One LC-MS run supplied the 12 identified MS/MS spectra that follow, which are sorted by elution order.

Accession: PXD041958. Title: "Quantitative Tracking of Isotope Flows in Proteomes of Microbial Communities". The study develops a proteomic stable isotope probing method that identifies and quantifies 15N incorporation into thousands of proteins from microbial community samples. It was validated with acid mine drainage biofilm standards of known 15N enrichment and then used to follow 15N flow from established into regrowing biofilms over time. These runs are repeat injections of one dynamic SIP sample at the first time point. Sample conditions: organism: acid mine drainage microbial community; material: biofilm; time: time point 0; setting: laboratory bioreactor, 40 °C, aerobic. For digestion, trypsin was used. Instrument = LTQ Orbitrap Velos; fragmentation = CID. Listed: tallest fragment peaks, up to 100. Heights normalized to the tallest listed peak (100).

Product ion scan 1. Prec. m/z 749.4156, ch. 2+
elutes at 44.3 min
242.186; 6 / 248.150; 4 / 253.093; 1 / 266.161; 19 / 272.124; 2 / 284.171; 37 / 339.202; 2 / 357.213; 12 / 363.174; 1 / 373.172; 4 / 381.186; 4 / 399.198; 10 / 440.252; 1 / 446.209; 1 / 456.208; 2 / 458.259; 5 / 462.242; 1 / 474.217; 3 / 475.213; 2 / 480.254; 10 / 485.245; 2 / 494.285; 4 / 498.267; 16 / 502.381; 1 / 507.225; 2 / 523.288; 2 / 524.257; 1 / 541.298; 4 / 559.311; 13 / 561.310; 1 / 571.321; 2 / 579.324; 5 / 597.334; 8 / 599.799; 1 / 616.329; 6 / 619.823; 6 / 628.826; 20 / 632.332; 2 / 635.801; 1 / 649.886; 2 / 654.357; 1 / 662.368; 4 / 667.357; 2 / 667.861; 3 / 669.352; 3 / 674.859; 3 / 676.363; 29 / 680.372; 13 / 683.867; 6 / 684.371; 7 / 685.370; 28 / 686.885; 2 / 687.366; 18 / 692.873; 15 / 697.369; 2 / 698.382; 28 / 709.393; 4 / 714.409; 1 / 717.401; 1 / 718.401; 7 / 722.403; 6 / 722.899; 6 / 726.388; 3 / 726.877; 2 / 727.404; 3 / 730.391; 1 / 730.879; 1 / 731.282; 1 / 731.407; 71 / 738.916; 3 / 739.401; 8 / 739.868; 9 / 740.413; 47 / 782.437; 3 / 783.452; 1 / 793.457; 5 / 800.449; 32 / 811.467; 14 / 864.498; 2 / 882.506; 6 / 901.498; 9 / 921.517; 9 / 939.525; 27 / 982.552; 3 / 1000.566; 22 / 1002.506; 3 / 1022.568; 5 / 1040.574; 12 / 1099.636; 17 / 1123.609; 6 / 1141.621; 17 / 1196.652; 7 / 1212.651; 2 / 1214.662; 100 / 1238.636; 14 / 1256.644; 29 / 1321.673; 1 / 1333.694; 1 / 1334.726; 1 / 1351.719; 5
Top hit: IKDTTGAITVVDHK (confidence 99%)
Mass error: -2.1 ppm | Measured neutral mass: 1496.817 Da | Residues whose order the peaks leave open: none
Peak annotations: b2 242.186, internal DH 253.093, y2-H2O 266.161, y2 284.171, b3-H2O 339.202, b3 357.213, y3-H2O 381.186, y3 399.198, b4-H2O 440.252, b4 458.259, y4-H2O 480.254, y4 498.267, b5-H2O 541.298, b5 559.311, y5-H2O 579.324, y5 597.334, b6 616.329, y12-H2O++ 619.823, y12++ 628.826, b13-H2O++ 667.357, b13-H2O++ iso1 667.861, b7-H2O 669.352, b13++ 676.363, y6-H2O 680.372, y13-H2O++ 683.867, y13-H2O++ iso1 684.371, b7 687.366, y13++ 692.873, y6 698.382, precursor-H2O++ 740.413, b8-H2O 782.437, y7-H2O 793.457, b8 800.449, y7 811.467, y8-H2O 864.498, y8 882.506, b9 901.498, y9-H2O 921.517, y9 939.525, b10-H2O 982.552, b10 1000.566, y10-H2O 1022.568, y10 1040.574, b11 1099.636, y11-H2O 1123.609, y11 1141.621, b12-H2O 1196.652, b12 1214.662, y12-H2O 1238.636, y12 1256.644, b13 1351.719

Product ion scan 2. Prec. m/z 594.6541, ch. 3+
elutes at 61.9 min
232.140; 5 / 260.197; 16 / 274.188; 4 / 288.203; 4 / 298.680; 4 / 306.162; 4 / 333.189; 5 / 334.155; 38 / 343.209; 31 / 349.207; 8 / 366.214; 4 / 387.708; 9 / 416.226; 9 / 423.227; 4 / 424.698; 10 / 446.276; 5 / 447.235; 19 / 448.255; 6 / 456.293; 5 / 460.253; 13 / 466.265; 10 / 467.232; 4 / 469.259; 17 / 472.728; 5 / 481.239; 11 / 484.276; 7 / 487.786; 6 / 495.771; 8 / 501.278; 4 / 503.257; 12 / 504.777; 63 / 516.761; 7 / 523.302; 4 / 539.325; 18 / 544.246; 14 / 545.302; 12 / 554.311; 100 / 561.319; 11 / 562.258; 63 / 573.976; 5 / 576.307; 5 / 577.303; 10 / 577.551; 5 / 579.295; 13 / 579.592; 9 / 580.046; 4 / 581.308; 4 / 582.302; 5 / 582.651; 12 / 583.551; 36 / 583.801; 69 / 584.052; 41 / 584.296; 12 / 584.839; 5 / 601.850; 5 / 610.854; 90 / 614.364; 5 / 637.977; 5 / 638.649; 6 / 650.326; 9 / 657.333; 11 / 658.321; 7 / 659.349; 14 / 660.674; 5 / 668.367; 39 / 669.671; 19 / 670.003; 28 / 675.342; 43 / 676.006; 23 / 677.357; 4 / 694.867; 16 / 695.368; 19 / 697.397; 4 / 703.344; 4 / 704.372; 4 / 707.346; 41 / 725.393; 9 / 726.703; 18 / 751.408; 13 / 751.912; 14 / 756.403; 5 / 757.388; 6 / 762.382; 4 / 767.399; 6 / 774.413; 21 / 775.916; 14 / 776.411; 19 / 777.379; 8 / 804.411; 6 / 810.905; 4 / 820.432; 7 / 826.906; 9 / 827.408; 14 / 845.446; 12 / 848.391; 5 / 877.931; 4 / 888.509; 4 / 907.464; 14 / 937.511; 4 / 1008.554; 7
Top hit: VRPEPSGTLAVLDNTGR (confidence 99%)
Mass error: -1.5 ppm | Measured neutral mass: 1780.940 Da | Residues whose order the peaks leave open: V1-L9, G16-R17
Peak annotations: y2 232.140, y3 333.189, y7++ 387.708, y8++ 423.227, y4 447.235, b9-H2O++ 460.253, b9++ 469.259, b10-H2O++ 495.771, b10++ 504.777, y5-H2O 544.246, b11-H2O++ 545.302, b11++ 554.311, b5-H2O 561.319, y5 562.258, b12-H2O++ 601.850, b12++ 610.854, y6-H2O 657.333, y6-NH3 658.321, b13++ 668.367, y6 675.342, b14++ 725.393, y7-H2O 756.403, y7-NH3 757.388, b15-NH3++ 767.399, y7 774.413, b15++ 775.916, b15++ iso1 776.411, y8 845.446, b9 937.511, b10 1008.554

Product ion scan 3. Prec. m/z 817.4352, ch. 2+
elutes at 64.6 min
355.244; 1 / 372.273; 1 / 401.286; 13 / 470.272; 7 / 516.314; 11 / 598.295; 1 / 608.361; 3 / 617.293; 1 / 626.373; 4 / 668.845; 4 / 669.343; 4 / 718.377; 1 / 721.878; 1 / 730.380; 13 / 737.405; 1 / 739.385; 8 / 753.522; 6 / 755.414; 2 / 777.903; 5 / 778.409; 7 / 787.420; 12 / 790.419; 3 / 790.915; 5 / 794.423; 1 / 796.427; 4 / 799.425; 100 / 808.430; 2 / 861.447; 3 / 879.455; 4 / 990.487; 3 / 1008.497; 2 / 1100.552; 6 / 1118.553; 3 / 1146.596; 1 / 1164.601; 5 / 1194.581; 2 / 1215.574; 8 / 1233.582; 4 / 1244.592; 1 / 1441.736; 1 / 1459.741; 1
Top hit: VVRDRESFEDLIR (confidence 99%)
Mass error: -1.5 ppm | Measured neutral mass: 1632.856 Da | Residues whose order the peaks leave open: V1-R3, S7-E9
Peak annotations: b3 355.244, y3 401.286, b4 470.272, y4 516.314, b5-H2O 608.361, b10++ 617.293, b5 626.373, b12++ 730.380, b6-H2O 737.405, b6 755.414, precursor-H2O++ 808.430, y7-H2O 861.447, y7 879.455, y8-H2O 990.487, y8 1008.497, b9-H2O 1100.552, b9 1118.553, y9-H2O 1146.596, y9 1164.601, b10-H2O 1215.574, b10 1233.582, b12-H2O 1441.736, b12 1459.741

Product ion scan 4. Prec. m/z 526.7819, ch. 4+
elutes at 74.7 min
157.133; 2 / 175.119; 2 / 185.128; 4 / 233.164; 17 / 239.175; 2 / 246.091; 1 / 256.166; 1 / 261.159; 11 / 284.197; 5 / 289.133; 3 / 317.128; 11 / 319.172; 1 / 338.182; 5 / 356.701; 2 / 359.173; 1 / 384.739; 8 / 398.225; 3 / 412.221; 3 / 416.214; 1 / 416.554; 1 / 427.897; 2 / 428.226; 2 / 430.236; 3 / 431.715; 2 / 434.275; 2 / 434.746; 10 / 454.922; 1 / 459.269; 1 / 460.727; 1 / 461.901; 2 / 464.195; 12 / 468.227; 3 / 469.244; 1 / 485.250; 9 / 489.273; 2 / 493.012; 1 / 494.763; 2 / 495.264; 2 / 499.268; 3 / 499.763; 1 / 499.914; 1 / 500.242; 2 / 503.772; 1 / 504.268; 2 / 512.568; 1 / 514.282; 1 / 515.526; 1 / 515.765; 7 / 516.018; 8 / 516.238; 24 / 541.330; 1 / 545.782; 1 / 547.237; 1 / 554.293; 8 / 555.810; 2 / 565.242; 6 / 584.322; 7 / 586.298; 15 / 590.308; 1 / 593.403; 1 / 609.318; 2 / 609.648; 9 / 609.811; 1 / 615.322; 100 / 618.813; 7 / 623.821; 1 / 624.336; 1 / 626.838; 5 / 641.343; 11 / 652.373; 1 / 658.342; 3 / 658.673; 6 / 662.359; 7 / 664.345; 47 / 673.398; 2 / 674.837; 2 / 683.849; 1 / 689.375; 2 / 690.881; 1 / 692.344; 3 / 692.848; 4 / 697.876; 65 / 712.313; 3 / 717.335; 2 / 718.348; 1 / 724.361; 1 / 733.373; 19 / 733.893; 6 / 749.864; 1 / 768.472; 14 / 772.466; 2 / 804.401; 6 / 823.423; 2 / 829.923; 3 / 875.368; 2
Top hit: IFGKYDVNGIEVHDLGLSK (confidence 99%)
Mass error: -0.7 ppm | Measured neutral mass: 2103.098 Da | Residues whose order the peaks leave open: G3-K4, Y5-D6, V12-K19
Peak annotations: a2 233.164, b2 261.159, internal LGL 284.197, b7++ 412.221, y12+++ 427.897, y8++ 434.746, b8-NH3++ 460.727, b8++ 469.244, y9++ 499.268, b10-NH3++ 545.782, b10++ 554.293, y10++ 555.810, y11++ 584.322, b11-H2O++ 609.811, y17+++ 615.322, b11++ 618.813, y12++ 641.343, y18+++ 664.345, y13++ 690.881, b6 724.361, b7 823.423, y15++ 829.923

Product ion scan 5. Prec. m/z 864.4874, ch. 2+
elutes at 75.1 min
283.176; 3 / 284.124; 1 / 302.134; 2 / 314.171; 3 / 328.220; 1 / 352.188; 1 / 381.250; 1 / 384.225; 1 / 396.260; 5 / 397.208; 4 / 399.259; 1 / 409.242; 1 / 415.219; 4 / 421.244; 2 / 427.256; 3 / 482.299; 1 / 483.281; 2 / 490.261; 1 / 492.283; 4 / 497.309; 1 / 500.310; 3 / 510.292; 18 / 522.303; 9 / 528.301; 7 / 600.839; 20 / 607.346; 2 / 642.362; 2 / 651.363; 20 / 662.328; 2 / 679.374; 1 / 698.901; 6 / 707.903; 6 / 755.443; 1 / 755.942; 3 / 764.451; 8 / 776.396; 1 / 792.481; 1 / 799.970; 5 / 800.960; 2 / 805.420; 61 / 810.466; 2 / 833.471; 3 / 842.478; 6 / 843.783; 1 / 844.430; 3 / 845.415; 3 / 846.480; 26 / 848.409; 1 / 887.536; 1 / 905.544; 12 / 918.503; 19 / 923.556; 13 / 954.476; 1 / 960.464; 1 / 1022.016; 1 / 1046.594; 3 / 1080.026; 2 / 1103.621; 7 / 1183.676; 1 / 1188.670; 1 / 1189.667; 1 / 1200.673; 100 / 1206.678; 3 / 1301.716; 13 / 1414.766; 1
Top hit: EALLTPGKIPGETVFR (confidence 99%)
Mass error: -0.9 ppm | Measured neutral mass: 1726.960 Da | Residues whose order the peaks leave open: P10-E12, T13-R16
Peak annotations: internal PGK 283.176, internal PGE 284.124, b3 314.171, internal LLT 328.220, internal TPGK 384.225, internal PGKI 396.260, internal IPGE 397.208, a4 399.259, b4-H2O 409.242, b4 427.256, a5 500.310, b5-H2O 510.292, y4 522.303, b5 528.301, y11++ 600.839, b6-H2O 607.346, y12-H2O++ 642.362, y12++ 651.363, y13-H2O++ 698.901, y13++ 707.903, y14-H2O++ 755.443, y14-NH3++ 755.942, y14++ 764.451, y15++ 799.970, y7 805.420, b8 810.466, b9-H2O 905.544, y8 918.503, b9 923.556, y9 1046.594, y10 1103.621, b12-H2O 1188.670, b12-H2O iso1 1189.667, y11 1200.673, b12 1206.678, y12 1301.716

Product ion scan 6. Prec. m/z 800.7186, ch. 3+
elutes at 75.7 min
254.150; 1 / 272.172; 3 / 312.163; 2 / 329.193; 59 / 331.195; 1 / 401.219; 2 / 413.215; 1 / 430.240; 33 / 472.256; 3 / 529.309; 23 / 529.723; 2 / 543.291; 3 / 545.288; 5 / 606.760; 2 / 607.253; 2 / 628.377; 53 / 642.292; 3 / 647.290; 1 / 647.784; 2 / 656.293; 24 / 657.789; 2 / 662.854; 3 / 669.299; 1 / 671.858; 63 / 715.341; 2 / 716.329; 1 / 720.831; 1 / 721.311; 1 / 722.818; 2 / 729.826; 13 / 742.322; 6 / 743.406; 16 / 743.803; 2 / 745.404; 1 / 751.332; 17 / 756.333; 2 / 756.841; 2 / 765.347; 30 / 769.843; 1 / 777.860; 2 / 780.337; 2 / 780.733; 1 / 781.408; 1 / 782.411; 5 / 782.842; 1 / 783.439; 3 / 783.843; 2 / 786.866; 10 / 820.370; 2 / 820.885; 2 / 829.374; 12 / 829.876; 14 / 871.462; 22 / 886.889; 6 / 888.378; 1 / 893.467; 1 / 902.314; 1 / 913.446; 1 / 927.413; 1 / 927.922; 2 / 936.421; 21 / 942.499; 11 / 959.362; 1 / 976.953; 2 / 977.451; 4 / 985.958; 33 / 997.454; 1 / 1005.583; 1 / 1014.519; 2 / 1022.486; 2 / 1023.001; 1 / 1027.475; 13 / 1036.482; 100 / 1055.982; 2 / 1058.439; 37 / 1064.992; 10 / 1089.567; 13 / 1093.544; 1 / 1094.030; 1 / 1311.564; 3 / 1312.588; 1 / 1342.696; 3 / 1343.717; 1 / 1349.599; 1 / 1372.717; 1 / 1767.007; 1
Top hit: ANMHTMDTGVPGVFAAGDVVTGPR (confidence 99%)
Mass error: -0.9 ppm | Measured neutral mass: 2399.134 Da | Residues whose order the peaks leave open: A1-G9, P11-G12, A16-G17, P23-R24
Peak annotations: internal GVP 254.150, y2 272.172, y3-NH3 312.163, y3 329.193, internal PGVF 401.219, y4-NH3 413.215, y4 430.240, internal PGVFA 472.256, y5 529.309, b10++ 529.723, internal PGVFAA 543.291, y11++ 545.288, b12++ 606.760, y6 628.377, b13-H2O++ 647.290, b13-NH3++ 647.784, b13++ 656.293, y14-H2O++ 662.854, y14++ 671.858, b14-NH3++ 721.311, b14++ 729.826, y7 743.406, b15++ 765.347, y8-H2O 782.411, b17-H2O++ 820.370, b17++ 829.374, b17++ iso1 829.876, y9 871.462, b18++ 886.889, b19-H2O++ 927.413, b19-H2O++ iso1 927.922, b19++ 936.421, y10 942.499, b9 959.362, b20-H2O++ 976.953, b20-NH3++ 977.451, b20++ 985.958, b21-H2O++ 1027.475, b21++ 1036.482, b22-H2O++ 1055.982, b10 1058.439, b22++ 1064.992, y11 1089.567

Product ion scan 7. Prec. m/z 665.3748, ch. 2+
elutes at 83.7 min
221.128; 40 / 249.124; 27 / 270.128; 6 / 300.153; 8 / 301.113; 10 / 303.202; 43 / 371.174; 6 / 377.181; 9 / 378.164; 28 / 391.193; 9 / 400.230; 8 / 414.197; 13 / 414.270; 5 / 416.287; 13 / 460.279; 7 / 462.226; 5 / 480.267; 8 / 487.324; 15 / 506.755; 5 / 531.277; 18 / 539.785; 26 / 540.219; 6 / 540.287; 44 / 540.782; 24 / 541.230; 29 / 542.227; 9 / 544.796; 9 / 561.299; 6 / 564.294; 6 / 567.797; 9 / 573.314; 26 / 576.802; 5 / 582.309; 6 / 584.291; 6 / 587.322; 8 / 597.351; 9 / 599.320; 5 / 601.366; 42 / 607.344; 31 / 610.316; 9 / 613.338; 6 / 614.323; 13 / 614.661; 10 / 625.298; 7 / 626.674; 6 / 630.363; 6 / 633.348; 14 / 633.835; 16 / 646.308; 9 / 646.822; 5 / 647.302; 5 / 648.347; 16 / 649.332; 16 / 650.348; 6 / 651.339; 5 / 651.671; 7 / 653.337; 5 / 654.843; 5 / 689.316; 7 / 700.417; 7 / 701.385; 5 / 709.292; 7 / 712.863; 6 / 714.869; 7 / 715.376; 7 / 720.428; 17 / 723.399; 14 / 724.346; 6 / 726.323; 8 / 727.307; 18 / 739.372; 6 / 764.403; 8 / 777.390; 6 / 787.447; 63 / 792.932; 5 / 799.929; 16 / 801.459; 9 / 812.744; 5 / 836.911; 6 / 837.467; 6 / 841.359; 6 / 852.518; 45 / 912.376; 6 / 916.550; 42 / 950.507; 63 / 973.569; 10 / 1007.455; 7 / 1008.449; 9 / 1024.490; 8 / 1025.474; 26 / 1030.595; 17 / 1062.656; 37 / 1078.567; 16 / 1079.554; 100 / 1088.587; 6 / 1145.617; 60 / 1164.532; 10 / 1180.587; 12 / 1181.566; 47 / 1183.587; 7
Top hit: AIDGGPVIFELAK (confidence 99%)
Mass error: +0.8 ppm | Measured neutral mass: 1328.735 Da | Residues whose order the peaks leave open: A1-I2, P6-V7, E10-K13
Peak annotations: b3 300.153, b5 414.197, y4 460.279, y11++ 573.314, y5 607.344, b7 610.316, y6 720.428, b8 723.399, y8 916.550, y9 973.569, y10 1030.595, y11 1145.617

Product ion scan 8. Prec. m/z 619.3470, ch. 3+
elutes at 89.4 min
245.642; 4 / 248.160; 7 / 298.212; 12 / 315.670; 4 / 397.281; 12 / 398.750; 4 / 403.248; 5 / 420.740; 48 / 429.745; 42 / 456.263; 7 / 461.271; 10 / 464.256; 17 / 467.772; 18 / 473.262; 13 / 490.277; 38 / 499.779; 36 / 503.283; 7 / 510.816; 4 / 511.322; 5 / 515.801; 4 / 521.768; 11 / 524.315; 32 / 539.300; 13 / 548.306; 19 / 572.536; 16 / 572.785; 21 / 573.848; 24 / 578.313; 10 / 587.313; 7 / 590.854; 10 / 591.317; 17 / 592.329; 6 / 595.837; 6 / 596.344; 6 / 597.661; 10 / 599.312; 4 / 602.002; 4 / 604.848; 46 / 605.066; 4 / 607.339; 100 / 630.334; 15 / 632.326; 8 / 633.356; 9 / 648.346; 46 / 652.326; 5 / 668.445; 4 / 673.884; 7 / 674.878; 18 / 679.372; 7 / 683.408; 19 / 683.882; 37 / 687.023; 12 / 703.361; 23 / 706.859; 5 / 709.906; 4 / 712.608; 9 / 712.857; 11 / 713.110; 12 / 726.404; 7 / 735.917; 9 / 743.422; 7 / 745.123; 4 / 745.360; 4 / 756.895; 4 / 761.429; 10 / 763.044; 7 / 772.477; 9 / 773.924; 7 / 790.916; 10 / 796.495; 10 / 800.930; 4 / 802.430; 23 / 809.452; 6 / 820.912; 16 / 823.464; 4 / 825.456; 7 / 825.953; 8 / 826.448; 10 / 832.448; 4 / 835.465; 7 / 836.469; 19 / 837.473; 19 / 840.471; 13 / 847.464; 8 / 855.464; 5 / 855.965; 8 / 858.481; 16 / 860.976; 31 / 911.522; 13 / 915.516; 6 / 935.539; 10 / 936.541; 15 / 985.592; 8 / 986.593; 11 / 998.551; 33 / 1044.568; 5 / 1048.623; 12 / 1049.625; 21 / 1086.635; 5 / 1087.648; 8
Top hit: KALADAILDSPLGTPFAR (confidence 99%)
Mass error: -0.6 ppm | Measured neutral mass: 1855.019 Da | Residues whose order the peaks leave open: K1-D5, A6-I7, P15-R18
Peak annotations: y4++ 245.642, internal AIL 298.212, y6-H2O++ 315.670, b8++ 398.750, y8-H2O++ 420.740, y8++ 429.745, b9++ 456.263, y9-H2O++ 464.256, y9++ 473.262, y4 490.277, b10++ 499.779, y10-H2O++ 521.768, b11-H2O++ 539.300, b11++ 548.306, y11-H2O++ 578.313, y11++ 587.313, b12-H2O++ 595.837, b12-H2O++ iso1 596.344, b12++ 604.848, y6-H2O 630.334, b13++ 633.356, y6 648.346, b14-H2O++ 674.878, y13++ 679.372, b7 683.408, b14++ 683.882, y7-H2O 743.422, y7 761.429, b8 796.495, b17-H2O++ 832.448, y8-H2O 840.471, y17-H2O++ 855.464, y17-H2O++ iso1 855.965, y8 858.481, b9 911.522, b10 998.551

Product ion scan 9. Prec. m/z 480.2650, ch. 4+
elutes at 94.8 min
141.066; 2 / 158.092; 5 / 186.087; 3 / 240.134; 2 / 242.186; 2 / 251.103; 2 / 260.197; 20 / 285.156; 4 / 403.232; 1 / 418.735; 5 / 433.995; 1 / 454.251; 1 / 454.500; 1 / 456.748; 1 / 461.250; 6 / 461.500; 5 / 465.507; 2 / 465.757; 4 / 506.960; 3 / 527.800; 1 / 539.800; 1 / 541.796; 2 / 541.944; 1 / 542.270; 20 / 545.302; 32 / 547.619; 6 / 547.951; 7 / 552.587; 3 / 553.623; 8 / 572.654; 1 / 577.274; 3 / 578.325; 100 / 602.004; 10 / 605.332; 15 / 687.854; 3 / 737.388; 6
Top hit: NAVDQALKEIGTRFDLK (confidence 90%)
Mass error: -0.6 ppm | Measured neutral mass: 1917.031 Da | Residues whose order the peaks leave open: Q5-K8, E9-I10, G11-D15, L16-K17
Peak annotations: a2 158.092, b2 186.087, y2-H2O 242.186, y2 260.197, b3 285.156, y7++ 418.735, y15++++ 433.995, y13+++ 506.960, y9++ 539.800, b10++ 541.796, y14+++ 545.302, b15+++ 553.623, y15+++ 578.325, y16+++ 602.004

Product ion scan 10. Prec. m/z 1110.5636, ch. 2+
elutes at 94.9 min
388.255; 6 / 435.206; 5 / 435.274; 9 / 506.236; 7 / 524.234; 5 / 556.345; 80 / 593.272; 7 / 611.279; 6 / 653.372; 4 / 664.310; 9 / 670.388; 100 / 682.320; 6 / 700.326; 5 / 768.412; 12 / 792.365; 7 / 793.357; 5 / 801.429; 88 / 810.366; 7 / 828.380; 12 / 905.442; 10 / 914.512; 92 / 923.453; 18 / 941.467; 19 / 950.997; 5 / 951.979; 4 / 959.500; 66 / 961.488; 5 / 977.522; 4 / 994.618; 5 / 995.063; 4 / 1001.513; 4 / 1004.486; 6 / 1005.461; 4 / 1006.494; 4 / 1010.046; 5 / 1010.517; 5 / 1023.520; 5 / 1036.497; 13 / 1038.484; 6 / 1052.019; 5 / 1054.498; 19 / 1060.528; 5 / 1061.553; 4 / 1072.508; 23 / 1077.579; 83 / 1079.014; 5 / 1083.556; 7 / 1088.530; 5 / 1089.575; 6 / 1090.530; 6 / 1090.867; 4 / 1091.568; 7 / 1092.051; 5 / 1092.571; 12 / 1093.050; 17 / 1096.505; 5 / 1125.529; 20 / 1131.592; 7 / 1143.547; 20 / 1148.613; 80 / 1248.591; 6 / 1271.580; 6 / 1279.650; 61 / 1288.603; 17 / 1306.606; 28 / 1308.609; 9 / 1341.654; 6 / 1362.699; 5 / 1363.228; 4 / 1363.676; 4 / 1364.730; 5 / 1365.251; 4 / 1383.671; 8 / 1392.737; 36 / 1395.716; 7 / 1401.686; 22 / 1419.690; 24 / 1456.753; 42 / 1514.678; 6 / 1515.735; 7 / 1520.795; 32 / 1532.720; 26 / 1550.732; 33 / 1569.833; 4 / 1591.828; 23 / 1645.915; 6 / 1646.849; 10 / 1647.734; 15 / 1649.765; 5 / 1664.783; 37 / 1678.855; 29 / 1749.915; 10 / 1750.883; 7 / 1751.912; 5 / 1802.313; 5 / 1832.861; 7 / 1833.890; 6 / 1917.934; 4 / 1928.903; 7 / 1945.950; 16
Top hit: GGSTPAASAQLMAYLMNPAIQK (confidence 99%)
Mass error: +2.2 ppm | Measured neutral mass: 2219.113 Da | Residues whose order the peaks leave open: G1-T4, P5-A6, P18-A19, Q21-K22
Peak annotations: y3 388.255, y5 556.345, b8-H2O 611.279, y6 670.388, b9-H2O 682.320, b9 700.326, y7 801.429, b10-H2O 810.366, b10 828.380, y8 914.512, b11-H2O 923.453, b11 941.467, y18++ 959.500, y19-NH3++ 1001.513, b12-H2O 1054.498, b12 1072.508, y9 1077.579, b13-H2O 1125.529, y10-NH3 1131.592, b13 1143.547, y10 1148.613, y11 1279.650, b14-H2O 1288.603, b14 1306.606, y12 1392.737, b15-H2O 1401.686, b15 1419.690, y13 1520.795, b16-H2O 1532.720, b16 1550.732, y14 1591.828, b17 1664.783, y15 1678.855, y16 1749.915, b19 1832.861, b20 1945.950

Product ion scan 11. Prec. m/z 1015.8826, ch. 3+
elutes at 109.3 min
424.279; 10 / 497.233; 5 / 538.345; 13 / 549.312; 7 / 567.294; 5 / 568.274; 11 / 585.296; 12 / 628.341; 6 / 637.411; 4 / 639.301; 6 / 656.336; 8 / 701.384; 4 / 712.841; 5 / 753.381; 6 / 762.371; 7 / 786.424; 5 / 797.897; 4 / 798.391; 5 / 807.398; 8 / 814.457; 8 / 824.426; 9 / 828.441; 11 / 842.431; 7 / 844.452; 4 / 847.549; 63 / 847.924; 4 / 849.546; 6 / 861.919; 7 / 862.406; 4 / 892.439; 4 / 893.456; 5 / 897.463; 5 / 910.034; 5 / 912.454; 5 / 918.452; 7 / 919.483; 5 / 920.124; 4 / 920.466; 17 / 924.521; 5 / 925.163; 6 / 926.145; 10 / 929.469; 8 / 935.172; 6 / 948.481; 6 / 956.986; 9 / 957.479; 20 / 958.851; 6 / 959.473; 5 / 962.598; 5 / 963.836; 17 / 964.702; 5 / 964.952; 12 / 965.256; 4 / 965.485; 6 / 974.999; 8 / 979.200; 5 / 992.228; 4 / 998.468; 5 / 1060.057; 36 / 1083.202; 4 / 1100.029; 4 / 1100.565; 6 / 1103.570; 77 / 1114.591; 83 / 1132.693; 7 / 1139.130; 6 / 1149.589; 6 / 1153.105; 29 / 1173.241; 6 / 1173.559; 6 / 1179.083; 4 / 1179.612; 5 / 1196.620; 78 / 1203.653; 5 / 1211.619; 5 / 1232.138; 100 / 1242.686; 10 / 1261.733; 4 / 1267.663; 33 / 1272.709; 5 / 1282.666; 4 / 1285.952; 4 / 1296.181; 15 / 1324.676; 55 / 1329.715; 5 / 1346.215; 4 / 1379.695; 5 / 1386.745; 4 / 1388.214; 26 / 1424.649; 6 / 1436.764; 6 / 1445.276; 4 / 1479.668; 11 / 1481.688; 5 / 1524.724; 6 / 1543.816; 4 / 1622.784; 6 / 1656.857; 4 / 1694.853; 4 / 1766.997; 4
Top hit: LELVGEETELDKSVIEEIGDPLVHIIR (confidence 90%)
Mass error: -0.7 ppm | Measured neutral mass: 3044.626 Da | Residues whose order the peaks leave open: L1-E2, L3-V4, E6-I15, I18-D20, P21-L22, H24-R27
Peak annotations: y7++ 424.279, y4 538.345, y5 637.411, b15++ 828.441, y7 847.549, y25+++ 935.172, b17-H2O++ 948.481, b17++ 957.479, y10 1132.693, b22-NH3++ 1196.620, y11 1261.733, y22++ 1267.663, y23++ 1296.181

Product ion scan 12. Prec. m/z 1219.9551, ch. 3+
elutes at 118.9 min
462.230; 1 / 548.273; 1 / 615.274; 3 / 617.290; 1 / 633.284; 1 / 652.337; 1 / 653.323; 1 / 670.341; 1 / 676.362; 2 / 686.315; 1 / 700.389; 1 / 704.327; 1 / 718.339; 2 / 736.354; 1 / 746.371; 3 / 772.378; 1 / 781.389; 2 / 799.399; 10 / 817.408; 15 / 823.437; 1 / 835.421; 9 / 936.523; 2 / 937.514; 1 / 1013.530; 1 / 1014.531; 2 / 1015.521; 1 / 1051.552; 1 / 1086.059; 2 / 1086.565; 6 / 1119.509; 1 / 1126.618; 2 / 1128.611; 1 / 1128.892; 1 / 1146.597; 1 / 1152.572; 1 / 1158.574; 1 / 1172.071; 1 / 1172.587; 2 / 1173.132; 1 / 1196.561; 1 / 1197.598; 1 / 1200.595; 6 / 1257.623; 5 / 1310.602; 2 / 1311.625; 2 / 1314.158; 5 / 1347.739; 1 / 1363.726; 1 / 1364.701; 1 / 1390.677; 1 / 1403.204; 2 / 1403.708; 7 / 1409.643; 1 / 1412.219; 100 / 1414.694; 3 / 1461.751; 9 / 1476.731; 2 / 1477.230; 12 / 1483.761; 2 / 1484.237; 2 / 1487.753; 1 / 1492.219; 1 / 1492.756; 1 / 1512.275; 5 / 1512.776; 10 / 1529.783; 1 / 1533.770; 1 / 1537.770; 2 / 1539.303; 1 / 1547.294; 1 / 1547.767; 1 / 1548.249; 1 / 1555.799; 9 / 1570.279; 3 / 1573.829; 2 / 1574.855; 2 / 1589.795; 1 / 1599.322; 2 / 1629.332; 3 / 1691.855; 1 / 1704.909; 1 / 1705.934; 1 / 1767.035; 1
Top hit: LASEFSTVPVLNGGDGSGQHPTQTLLDLFTIWEK (confidence 99%)
Mass error: +2.0 ppm | Measured neutral mass: 3656.843 Da | Residues whose order the peaks leave open: L1-A2, S3-E4, P9-V10, G14-D15, G16-H20, P21-L26, T30-I31, E33-K34
Peak annotations: y3 462.230, b5 548.273, b6-H2O 617.290, y5 676.362, b7-H2O 718.339, b7 736.354, b8-H2O 817.408, y6 823.437, b8 835.421, y7 936.523, b10-H2O 1013.530, y8 1051.552, y19++ 1086.059, b11-H2O 1126.618, y32+++ 1158.574, y21++ 1172.071, y22++ 1200.595, y23++ 1257.623, y24++ 1314.158, y26-H2O++ 1403.204, y26-NH3++ 1403.708, y26++ 1412.219, y27++ 1461.751, b15 1487.753, y28++ 1512.275, y28++ iso1 1512.776, b30-NH3++ 1533.770, y29-NH3++ 1547.294, y29++ 1555.799, b31-H2O++ 1589.795, y30++ 1629.332, b32++ 1691.855, y14 1704.909